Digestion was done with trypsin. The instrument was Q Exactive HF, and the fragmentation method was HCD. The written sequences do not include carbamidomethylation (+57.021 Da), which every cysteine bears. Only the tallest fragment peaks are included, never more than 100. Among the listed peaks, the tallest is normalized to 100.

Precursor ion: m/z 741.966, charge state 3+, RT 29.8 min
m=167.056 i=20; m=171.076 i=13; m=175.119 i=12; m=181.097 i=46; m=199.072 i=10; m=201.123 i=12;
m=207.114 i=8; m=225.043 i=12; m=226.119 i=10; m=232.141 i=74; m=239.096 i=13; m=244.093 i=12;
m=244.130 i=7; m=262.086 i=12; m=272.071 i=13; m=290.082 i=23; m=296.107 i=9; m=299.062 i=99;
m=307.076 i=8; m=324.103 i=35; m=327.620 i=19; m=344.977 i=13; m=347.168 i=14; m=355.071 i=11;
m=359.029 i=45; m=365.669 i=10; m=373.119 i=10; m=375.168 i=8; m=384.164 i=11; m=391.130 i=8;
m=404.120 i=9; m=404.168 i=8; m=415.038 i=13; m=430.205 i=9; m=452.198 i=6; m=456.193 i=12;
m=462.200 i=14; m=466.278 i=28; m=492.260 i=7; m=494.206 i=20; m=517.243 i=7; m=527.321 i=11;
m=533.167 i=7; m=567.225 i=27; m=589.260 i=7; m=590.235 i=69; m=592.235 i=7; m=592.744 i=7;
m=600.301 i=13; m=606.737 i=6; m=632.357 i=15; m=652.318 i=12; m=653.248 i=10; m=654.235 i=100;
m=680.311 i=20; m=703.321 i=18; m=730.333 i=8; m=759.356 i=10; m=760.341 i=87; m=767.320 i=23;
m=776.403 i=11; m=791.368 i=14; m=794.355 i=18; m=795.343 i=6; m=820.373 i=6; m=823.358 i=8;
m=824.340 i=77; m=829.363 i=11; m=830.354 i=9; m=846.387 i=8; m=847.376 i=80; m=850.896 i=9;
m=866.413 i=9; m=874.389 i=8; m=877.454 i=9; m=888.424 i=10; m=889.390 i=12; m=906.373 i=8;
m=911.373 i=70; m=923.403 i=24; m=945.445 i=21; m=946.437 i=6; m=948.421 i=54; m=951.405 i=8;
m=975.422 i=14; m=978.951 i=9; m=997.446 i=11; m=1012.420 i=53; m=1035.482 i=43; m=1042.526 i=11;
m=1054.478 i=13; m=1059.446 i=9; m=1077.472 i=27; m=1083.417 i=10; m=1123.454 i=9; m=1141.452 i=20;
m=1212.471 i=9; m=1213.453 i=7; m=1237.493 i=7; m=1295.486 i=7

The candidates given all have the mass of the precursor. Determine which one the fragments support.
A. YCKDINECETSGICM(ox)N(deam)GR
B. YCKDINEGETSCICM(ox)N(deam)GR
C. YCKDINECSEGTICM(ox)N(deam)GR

A = YCKDINECETSGICM(ox)N(deam)GR. How many b and y ions match? 23 for A, 15 for B and 17 for C.

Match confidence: 99%
Marked peaks:
175.12: y1+
232.14: y2+
239.10: y4-NH3++
296.11: a2+
324.10: b2+
327.62: y5++
347.17: y3+
373.12: internal-CET-H2O
384.16: y6++
391.13: internal-CET
404.17: y7-NH3++
430.21: y4-CH4SO+
452.20: b3+
456.19: y8++
462.20: b7++
494.21: y4+
517.24: internal-CKDI
533.17: internal-NECE
567.23: b4+
590.24: y5-CH4SO+
606.74: b9++
652.32: a5+
654.24: y5+
680.31: b5+
703.32: y6-CH4SO+
760.34: y7-CH4SO+
767.32: y6+
794.36: b6+
824.34: y7+
847.38: y8-CH4SO+
906.37: b7-NH3+
911.37: y8+
923.40: b7+
948.42: y9-CH4SO+
1012.42: y9+
1077.47: y10-CH4SO+
1083.42: b8+
1123.45: y10-H2O+
1141.45: y10+
1212.47: b9+
1237.49: y11-CH4SO+